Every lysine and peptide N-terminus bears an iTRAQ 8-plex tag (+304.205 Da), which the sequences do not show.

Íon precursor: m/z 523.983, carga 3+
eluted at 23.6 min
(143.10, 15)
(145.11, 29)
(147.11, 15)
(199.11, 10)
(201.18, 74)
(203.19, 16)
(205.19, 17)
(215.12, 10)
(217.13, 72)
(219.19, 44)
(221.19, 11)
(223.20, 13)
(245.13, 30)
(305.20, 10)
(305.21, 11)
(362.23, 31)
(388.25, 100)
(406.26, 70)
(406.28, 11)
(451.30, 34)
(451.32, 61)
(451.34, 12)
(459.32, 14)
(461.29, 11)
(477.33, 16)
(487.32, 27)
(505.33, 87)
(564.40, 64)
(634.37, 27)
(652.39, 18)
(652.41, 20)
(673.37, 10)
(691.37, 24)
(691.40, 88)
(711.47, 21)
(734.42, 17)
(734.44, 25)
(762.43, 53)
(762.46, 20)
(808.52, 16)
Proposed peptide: TVEGAPFLK (0.99)
Formula: C59[13C]14H120N16[15N]2O19
Monoisotopic mass: 1568.9388 Da
Backbone bonds with an ion: 8 of 8
From protein: Anhydromevalonate phosphate decarboxylase (TEU_07305, A0A097QUJ5)
Location: 85-93
Measured neutral mass: 1568.927 Da
Peak assignments:
ion	m/z
int. PF-CO	217.13
int. PF	245.13
cleaved tag	305.21
b1	406.26
y1	451.32
a2	477.33
b2-H2O	487.32
b2	505.33
y2	564.40
b3	634.37
b4-H2O	673.37
b4	691.40
y3	711.47
a5	734.44
b5	762.43
y4	808.52

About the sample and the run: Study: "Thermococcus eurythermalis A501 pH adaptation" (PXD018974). Organism(s): Thermococcus eurythermalis. Experimental condition: strain: A501; material: cells; medium: Thermococcales rich medium; time: mid-exponential phase; mixed conditions: pH 4, pH 7 (control), pH 9; genome: CP008887-CP008888. The proteins had been digested by trypsin. Instrument | TripleTOF 5600.